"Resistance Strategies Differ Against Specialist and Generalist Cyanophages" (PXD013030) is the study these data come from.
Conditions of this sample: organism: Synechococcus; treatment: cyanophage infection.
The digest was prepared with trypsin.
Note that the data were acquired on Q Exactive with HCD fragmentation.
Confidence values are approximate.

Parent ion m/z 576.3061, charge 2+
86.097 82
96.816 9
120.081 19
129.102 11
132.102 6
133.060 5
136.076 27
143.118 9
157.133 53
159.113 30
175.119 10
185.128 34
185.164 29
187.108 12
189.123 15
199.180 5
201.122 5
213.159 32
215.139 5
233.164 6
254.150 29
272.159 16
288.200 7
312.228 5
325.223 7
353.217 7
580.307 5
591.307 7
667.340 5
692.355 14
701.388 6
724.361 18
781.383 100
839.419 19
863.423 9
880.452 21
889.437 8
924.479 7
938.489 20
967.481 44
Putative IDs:
- ALSVGGSYELR (confident)
Modifications: none
Theoretical neutral mass: 1150.5982 Da
Mass error: -0.5 ppm
Matched intensity: 68%
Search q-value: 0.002
Precursor neutral mass: 1150.598 Da
Cleavage: one end was not made by the enzyme
Order not shown by the fragments: A1-L2, Y8-E9
Explained peaks:
86.097 82 L/I immonium
96.816 9 ?
120.081 19 ?
129.102 11 ?
132.102 6 ?
133.060 5 ?
136.076 27 Y immonium
143.118 9 ?
157.133 53 a2
159.113 30 int. SV-CO
175.119 10 y1
185.128 34 b2
185.164 29 ?
187.108 12 int. SV
189.123 15 ?
199.180 5 ?
201.122 5 int. LS
213.159 32 ?
215.139 5 ?
233.164 6 ?
254.150 29 b3-H2O
272.159 16 b3
288.200 7 y2
312.228 5 ?
325.223 7 ?
353.217 7 b4-H2O
580.307 5 y4
591.307 7 ?
667.340 5 y5
692.355 14 ?
701.388 6 ?
724.361 18 y6
781.383 100 y7
839.419 19 ?
863.423 9 y8-NH3
880.452 21 y8
889.437 8 ?
924.479 7 ?
938.489 20 ?
967.481 44 y9